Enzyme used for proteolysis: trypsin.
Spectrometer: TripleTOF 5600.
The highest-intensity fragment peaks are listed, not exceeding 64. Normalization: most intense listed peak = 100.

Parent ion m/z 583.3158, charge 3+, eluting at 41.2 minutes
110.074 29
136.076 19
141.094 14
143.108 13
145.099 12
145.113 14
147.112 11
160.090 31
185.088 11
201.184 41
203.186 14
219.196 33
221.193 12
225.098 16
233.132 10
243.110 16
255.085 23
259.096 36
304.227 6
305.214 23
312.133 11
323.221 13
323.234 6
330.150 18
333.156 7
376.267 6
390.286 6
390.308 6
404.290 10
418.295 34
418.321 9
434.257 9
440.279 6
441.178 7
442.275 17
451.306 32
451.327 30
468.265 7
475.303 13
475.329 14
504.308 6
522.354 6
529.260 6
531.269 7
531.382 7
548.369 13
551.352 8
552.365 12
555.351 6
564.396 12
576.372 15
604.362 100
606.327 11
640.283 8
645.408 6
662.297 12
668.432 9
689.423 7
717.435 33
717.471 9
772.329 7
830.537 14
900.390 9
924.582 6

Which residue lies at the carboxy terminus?
It is serine (S).

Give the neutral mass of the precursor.
1746.926 Da. Working: subtract the proton mass 1.00728 from the m/z, then multiply by 3.

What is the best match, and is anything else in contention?
(+304.21)-LGEILQQGFQSHS (confidence 0.99)

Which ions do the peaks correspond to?
m/z 243.110: y2
m/z 662.297: y6
m/z 418.295: b1
m/z 604.362: b3
m/z 717.435: b4
m/z 830.537: b5
m/z 225.098: y2-H2O
m/z 312.133: y3-H2O
m/z 441.178: y4-NH3
m/z 772.329: y7-H2O
m/z 900.390: y8-H2O
m/z 390.308: a1
m/z 576.372: a3
m/z 333.156: internal QGF
m/z 110.074: H immonium
m/z 305.214: whole tag

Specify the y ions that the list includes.
y2 and y6.

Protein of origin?
Phosphatidate cytidylyltransferase (Ahy_A04g021136, A0A445DJS7), residues 1659 to 1671 (other genes whose proteins hold it: 1).

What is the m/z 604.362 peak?
The peak at m/z 604.362 is assigned to b3, which represents the first 3 residues (LGE), charge 1+.

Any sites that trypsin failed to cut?
Missed sites: 0.